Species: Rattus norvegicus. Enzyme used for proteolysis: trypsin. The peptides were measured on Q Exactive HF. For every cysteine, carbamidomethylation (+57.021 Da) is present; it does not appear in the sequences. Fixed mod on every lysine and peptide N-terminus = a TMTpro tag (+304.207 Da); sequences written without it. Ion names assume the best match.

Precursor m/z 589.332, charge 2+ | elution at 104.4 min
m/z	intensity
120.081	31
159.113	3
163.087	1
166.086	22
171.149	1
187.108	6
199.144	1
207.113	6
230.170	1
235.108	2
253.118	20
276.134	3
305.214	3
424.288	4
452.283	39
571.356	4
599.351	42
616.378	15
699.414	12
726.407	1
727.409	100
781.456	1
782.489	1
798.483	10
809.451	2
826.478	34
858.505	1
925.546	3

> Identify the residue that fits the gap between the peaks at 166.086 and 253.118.
A residue mass of 87.032, that of serine (S), matches the observed gap of 87.032.

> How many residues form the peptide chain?
The peptide is 7 residues long.

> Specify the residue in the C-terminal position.
Phenylalanine (F).

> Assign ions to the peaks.
y1 (166.086), y2 (253.118), b1 (452.283), b2 (599.351), b3 (727.409), b4 (826.478), b5 (925.546), y2-H2O (235.108), b4-NH3 (809.451), a1 (424.288), a2 (571.356), a3 (699.414), a4 (798.483), int. VS-CO (159.113), int. VV-CO (171.149), int. VS (187.108), int. VV (199.144), int. FQ (276.134), imm F (120.081), intact tag (305.214)

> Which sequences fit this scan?
  FFQVVSF 99%

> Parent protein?
Adhesion G protein-coupled receptor B2 (Adgrb2, D3ZN99), residues 655 to 661.

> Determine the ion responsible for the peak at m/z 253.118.
That's y2 at m/z 253.118, in other words the last 2 residues (SF), charge 1+.

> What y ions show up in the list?
y1 and y2.

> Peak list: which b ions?
b1, b2, b3, b4 and b5.